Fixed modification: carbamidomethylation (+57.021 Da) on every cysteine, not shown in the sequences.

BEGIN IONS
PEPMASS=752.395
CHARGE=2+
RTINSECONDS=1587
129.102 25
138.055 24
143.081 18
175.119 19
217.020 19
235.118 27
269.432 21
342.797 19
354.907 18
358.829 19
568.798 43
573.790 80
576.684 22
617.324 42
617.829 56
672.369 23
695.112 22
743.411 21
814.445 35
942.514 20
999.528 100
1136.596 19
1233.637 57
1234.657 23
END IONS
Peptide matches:
* AAQPHGQAAAAAAAAAR, 99%
Backbone bonds with an ion: 9 of 16; Source protein: Rho guanine nucleotide exchange factor 33 (ARHGEF33, A0A6J2F661); Species: Zalophus californianus; Precursor neutral mass: 1502.775 Da; Order not shown by the fragments: none
What each peak is: y1 (175.119), y8 (672.369), y9 (743.411), y10 (814.445), y11 (942.514), y12 (999.528), y13 (1136.596), y13(2+) (568.798), y14 (1233.637), y14(2+) (617.324), b2 (143.081), PH internal (235.118), y14(2+)+i (617.829)

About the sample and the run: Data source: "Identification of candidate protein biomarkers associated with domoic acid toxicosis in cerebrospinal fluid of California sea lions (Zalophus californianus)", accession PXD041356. The sample was obtained from Zalophus californianus. The sample was digested using trypsin. Measured on Orbitrap Fusion Lumos.